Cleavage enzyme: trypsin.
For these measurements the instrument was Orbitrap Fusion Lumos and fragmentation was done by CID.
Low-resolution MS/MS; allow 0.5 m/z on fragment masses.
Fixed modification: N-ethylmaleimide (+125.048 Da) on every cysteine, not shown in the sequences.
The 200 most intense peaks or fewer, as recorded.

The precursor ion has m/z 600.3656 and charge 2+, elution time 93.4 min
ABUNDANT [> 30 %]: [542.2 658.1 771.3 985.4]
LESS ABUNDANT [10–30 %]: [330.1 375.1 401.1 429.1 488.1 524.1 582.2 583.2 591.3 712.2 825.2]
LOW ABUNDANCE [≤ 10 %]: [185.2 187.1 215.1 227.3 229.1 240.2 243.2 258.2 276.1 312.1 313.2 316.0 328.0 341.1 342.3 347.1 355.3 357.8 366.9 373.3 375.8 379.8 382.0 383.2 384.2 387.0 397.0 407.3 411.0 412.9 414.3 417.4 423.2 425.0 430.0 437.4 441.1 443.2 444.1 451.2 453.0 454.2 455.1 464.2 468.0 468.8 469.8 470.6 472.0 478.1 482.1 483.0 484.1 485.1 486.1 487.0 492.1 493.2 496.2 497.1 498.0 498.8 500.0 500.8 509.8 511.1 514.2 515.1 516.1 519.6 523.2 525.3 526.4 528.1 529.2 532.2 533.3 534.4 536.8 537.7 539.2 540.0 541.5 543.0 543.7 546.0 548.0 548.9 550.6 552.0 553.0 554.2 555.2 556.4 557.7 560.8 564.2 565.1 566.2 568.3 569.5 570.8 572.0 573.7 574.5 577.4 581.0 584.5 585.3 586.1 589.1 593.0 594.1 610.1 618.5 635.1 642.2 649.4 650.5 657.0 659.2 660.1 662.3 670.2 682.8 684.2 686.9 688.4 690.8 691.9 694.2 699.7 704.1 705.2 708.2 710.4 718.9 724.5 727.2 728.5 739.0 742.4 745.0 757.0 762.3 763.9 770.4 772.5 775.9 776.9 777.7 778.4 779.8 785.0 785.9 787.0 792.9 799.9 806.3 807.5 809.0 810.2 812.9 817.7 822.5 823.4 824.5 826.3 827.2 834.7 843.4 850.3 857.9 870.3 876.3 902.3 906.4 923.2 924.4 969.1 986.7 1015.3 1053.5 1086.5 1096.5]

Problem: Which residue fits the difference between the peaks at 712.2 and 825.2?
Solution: The distance between the peaks is 113.0, which fits the residue mass of leucine or isoleucine (L/I), 113.1.

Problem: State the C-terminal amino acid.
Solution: K, lysine.

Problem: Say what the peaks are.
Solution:
276.1 → y2+ +EK
375.1 → y3+ +V
488.1 → y4+ +I
658.1 → y6+ +GI
771.3 → y7+ +L
870.3 → y8+ +V
985.4 → y9+ +D
1086.5 → y10+ +T
543.7 → y10++
215.1 → b2+ +LT
330.1 → b3+ +D
429.1 → b4+ +V
542.2 → b5+ +L
712.2 → b7+ +GI
825.2 → b8+ +I
924.4 → b9+ +V
1053.5 → b10+ +E
312.1 → b3-H2O+
411.0 → b4-H2O+
524.1 → b5-H2O+
694.2 → b7-H2O+
807.5 → b8-H2O+
401.1 → a4+
514.2 → a5+
591.3 → prec-H2O++
430.0 → b4+ M+1
525.3 → b5-H2O+ M+1
659.2 → y6+ M+1
772.5 → y7+ M+1
826.3 → b8+ M+1

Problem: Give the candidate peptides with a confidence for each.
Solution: LTDVLGIIVEK (almost certain)

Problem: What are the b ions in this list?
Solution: b2, b3, b4, b5, b7, b8, b9 and b10.

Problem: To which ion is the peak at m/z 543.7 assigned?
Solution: Assignment for m/z 543.7: y10++, i.e. the last 10 residues (TDVLGIIVEK), charge 2+.

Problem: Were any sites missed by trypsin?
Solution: No missed cleavages.

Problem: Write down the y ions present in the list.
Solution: y2, y3, y4, y6, y7, y8, y9 and y10.